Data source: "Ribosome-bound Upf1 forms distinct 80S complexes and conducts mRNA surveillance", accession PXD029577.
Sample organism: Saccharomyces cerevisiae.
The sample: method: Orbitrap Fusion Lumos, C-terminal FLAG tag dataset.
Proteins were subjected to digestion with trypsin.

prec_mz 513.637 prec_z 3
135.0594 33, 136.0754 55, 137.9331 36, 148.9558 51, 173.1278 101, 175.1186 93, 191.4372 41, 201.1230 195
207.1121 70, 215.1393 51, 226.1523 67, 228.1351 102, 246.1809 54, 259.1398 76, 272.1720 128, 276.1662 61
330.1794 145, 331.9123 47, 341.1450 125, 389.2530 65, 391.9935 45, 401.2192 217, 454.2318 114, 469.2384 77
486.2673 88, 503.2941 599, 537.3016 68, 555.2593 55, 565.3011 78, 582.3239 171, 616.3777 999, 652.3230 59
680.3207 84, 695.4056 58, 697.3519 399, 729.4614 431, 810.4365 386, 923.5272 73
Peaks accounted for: 175.12 (y1 +R) | 276.17 (y2 +T) | 389.25 (y3 +I) | 503.29 (y4 +N) | 616.38 (y5 +L) | 729.46 (y6 +L) | 697.35 (b6) | 810.44 (b7 +I) | 923.53 (b8 +L) | 259.14 (y2-NH3) | 486.27 (y4-NH3) | 565.30 (b5-H2O) | 680.32 (b6-NH3) | 201.12 (a2) | 215.14 (IT internal) | 228.14 (NI internal) | 341.15 (PEN internal) | 454.23 (PENI internal) | 469.24 (KPEN internal)
Shortlist: {"DIKPENILLNITR": "secure, 99%"}
Mods: none
Chemical formula: C68H119N19O21
Share of listed intensity explained: 73%
Cleavages seen: 7 of 12
Taxon: Saccharomyces cerevisiae
Measured neutral mass: 1537.889 Da